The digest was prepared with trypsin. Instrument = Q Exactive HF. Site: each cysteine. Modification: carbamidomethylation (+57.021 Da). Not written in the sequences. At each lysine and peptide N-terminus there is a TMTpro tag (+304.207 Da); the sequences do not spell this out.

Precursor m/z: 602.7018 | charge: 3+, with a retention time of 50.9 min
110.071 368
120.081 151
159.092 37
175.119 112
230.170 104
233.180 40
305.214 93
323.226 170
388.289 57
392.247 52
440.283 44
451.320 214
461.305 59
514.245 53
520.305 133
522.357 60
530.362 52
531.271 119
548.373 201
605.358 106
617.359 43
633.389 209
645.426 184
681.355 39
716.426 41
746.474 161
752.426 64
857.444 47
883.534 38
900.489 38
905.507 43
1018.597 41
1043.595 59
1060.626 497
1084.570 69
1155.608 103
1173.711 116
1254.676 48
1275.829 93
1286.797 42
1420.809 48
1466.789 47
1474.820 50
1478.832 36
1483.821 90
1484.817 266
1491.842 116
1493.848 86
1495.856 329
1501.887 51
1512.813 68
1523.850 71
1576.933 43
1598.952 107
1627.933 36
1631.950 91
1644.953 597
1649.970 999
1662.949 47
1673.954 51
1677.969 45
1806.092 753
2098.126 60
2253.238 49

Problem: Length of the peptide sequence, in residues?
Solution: It has 11 residues.

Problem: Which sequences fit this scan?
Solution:
#1 SGALLPKPQMR [99%]

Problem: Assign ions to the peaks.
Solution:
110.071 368 ?
120.081 151 ?
159.092 37 ?
175.119 112 y1+
230.170 104 ?
233.180 40 ?
305.214 93 cleaved tag
323.226 170 ?
388.289 57 ?
392.247 52 b1+
440.283 44 ?
451.320 214 ?
461.305 59 ?
514.245 53 y4-NH3+
520.305 133 b3+
522.357 60 ?
530.362 52 ?
531.271 119 y4+
548.373 201 ?
605.358 106 ?
617.359 43 ?
633.389 209 b4+
645.426 184 ?
681.355 39 ?
716.426 41 ?
746.474 161 b5+
752.426 64 ?
857.444 47 ?
883.534 38 ?
900.489 38 ?
905.507 43 ?
1018.597 41 ?
1043.595 59 y6-NH3+
1060.626 497 y6+
1084.570 69 ?
1155.608 103 ?
1173.711 116 y7+
1254.676 48 ?
1275.829 93 b7+
1286.797 42 y8+
1420.809 48 ?
1466.789 47 ?
1474.820 50 ?
1478.832 36 ?
1483.821 90 ?
1484.817 266 ?
1491.842 116 ?
1493.848 86 ?
1495.856 329 ?
1501.887 51 ?
1512.813 68 ?
1523.850 71 ?
1576.933 43 ?
1598.952 107 ?
1627.933 36 ?
1631.950 91 ?
1644.953 597 ?
1649.970 999 ?
1662.949 47 ?
1673.954 51 ?
1677.969 45 ?
1806.092 753 prec+
2098.126 60 ?
2253.238 49 ?

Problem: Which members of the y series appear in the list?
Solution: y1, y4, y6, y7 and y8.